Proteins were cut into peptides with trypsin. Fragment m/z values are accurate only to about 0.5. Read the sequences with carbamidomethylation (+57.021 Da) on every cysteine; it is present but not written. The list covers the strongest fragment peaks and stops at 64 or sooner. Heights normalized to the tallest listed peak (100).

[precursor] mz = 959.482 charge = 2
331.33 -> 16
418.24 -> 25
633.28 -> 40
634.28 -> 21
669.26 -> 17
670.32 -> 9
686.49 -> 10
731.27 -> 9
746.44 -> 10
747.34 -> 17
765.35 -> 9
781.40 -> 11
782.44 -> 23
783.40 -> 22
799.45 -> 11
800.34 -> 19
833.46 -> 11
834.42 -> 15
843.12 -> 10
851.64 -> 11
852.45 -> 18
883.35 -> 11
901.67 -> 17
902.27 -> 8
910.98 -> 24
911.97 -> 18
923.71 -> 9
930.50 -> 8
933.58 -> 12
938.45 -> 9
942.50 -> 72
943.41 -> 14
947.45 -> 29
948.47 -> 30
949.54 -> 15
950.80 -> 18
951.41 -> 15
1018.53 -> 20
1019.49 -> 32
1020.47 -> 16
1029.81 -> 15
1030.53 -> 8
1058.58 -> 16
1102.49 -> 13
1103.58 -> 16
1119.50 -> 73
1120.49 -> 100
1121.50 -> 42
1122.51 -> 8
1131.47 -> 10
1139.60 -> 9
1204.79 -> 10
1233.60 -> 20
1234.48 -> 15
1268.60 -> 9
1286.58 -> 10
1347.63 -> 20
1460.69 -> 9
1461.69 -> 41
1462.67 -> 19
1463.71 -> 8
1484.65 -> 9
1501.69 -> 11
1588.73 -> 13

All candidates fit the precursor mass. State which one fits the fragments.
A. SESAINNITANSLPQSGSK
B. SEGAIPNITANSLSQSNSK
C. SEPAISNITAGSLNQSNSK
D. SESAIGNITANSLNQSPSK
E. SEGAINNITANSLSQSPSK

Answer: E

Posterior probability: 0.99
Fragment annotation: 418.24 (y4), 633.28 (y6), 634.28 (y6 isotope), 669.26 (b7-NH3), 670.32 (b7-NH3 isotope), 746.44 (y7), 781.40 (b8-H2O), 782.44 (b8-NH3), 799.45 (b8), 833.46 (y8), 851.64 (y17²⁺), 883.35 (b9-NH3), 947.45 (y9), 1018.53 (y10), 1102.49 (y11-NH3), 1119.50 (y11), 1268.60 (b13-NH3), 1460.69 (y14)